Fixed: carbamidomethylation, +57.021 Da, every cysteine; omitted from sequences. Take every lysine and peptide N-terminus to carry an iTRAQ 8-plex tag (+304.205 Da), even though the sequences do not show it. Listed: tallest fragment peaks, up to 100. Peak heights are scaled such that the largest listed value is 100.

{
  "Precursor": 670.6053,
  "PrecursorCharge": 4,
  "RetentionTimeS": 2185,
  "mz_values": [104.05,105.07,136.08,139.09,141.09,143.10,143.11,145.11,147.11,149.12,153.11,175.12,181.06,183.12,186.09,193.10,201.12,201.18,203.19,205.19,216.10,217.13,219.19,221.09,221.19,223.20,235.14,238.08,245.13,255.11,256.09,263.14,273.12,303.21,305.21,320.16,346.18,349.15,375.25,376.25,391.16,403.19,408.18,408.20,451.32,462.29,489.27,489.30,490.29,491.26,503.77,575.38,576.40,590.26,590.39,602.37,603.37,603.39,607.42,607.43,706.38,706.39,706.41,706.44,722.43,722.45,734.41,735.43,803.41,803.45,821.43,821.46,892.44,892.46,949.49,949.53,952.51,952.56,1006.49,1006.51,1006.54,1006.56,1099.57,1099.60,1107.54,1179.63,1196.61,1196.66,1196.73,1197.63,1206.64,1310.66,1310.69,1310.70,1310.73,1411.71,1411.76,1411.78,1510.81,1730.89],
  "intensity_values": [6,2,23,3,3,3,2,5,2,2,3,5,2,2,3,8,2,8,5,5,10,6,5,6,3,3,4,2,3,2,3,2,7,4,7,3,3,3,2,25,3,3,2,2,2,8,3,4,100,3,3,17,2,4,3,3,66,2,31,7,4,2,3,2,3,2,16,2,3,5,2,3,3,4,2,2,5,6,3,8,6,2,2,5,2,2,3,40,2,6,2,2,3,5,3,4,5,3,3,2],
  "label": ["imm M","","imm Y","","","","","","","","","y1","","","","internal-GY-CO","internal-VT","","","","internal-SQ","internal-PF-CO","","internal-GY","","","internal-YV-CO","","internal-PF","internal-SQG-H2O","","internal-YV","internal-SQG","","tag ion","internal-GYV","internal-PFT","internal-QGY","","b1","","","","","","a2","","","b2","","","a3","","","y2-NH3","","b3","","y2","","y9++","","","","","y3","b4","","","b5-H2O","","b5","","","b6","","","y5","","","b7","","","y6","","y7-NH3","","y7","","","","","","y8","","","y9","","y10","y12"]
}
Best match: ANIMSQGYVTNPFTEDKR, near certain, 99%
Modified residues: only the fixed ones; Chemical formula: C103[13C]14H187N31[15N]2O36S; Share of listed intensity explained: 71%; Bonds covered: 16 of 17; Protein match: Integrin subunit alpha 2b (ITGA2B, A0ABI7ZM89); Protein positions: 228-245

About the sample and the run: Sample species: Felis catus. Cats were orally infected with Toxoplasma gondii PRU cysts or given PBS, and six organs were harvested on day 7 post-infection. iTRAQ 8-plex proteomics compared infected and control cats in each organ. Conditions of this sample: time: 7 days post-infection. Digestion was done with trypsin. Measured on TripleTOF 5600.